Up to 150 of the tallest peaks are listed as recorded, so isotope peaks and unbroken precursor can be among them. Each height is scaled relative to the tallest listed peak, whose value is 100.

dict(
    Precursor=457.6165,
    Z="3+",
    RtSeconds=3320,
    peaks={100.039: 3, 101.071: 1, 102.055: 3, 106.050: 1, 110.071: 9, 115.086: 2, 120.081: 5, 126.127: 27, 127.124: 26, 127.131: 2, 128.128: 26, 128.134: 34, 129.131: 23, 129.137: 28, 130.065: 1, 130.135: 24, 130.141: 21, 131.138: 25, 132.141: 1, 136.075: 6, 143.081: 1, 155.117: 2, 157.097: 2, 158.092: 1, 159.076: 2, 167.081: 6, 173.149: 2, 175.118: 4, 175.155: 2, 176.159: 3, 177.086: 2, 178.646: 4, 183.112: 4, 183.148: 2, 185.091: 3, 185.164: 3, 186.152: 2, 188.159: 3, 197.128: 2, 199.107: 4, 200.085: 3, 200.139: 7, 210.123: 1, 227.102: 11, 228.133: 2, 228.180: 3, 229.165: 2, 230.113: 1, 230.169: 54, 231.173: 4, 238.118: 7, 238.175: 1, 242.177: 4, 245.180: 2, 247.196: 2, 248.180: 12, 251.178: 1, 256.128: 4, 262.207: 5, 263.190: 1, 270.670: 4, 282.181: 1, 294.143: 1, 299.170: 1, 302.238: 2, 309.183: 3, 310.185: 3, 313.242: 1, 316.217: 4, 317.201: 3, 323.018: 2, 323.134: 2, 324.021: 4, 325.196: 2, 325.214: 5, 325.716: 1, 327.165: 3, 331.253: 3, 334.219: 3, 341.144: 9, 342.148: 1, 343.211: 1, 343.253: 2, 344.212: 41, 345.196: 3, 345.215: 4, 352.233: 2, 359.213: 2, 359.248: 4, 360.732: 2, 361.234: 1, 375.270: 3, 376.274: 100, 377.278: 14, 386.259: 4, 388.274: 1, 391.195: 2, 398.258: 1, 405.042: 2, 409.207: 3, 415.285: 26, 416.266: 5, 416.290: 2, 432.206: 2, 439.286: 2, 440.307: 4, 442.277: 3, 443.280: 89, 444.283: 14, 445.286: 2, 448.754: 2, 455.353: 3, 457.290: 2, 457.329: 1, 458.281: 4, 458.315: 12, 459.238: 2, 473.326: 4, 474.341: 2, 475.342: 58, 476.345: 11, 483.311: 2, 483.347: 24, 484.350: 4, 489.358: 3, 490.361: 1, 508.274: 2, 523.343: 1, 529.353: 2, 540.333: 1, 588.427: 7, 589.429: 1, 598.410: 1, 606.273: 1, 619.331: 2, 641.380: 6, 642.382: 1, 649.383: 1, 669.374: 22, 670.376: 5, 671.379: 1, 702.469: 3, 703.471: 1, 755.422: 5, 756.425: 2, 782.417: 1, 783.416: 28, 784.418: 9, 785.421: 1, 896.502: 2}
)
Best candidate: [TMT6plex]-NVPENLVK[TMT6plex]
Confidence: 0.99
Formula: C56[13C]8H109N13[15N]2O17 | Monoisotopic mass: 1369.8335 Da | Precursor error: -4.2 ppm | Explained intensity: 74% | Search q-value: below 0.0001 | Protein: Aminoacyl tRNA synthase complex-interacting multifunctional protein 2 (Aimp2, Q8R010) | Protein's organism: Mus musculus
Peaks accounted for:
| m/z | ion |
|---|---|
| 376.274 | y1 |
| 475.342 | y2 |
| 238.175 | y2++ |
| 588.427 | y3 |
| 702.469 | y4 |
| 344.212 | b1 |
| 443.280 | b2 |
| 540.333 | b3 |
| 669.374 | b4 |
| 783.416 | b5 |
| 896.502 | b6 |
| 359.248 | y1-NH3 |
| 457.329 | y2-H2O |
| 316.217 | a1 |
| 415.285 | a2 |
| 641.380 | a4 |
| 755.422 | a5 |
| 197.128 | internal VP |
| 199.107 | internal PE-CO |
| 200.139 | internal NL-CO |
| 227.102 | internal PE |
| 228.133 | internal NL |
| 323.134 | internal PEN-H2O |
| 341.144 | internal PEN |
| 102.055 | imm. E |
| 230.169 | intact tag |
| 126.127 | reporter ion |
| 127.124 | reporter ion |
| 127.131 | reporter ion |
| 128.128 | reporter ion |
| 128.134 | reporter ion |
| 129.131 | reporter ion |
| 129.137 | reporter ion |
| 130.135 | reporter ion |
| 130.141 | reporter ion |
| 131.138 | reporter ion |
| 132.141 | reporter ion isotope |
| 231.173 | intact tag isotope |
| 342.148 | internal PEN isotope |
| 345.215 | b1 isotope |
| 377.278 | y1 isotope |
| 416.290 | a2 isotope |
| 444.283 | b2 isotope |
| 445.286 | b2 2nd isotope |
| 476.345 | y2 isotope |
| 589.429 | y3 isotope |
| 642.382 | a4 isotope |
| 670.376 | b4 isotope |
| 671.379 | b4 2nd isotope |
| 703.471 | y4 isotope |
| 756.425 | a5 isotope |
| 784.418 | b5 isotope |
| 785.421 | b5 2nd isotope |

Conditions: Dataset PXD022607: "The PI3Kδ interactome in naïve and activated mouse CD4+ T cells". The material is from Mus musculus. Recorded for this sample: material: CD4+ T cell blasts; extract: streptavidin affinity purification; mixed: p110δ-AviTag vs control pull-down, unstimulated vs TCR-stimulated. Enzyme: trypsin. The peptide ions were fragmented by HCD; the mass spectrometer was Q Exactive Plus.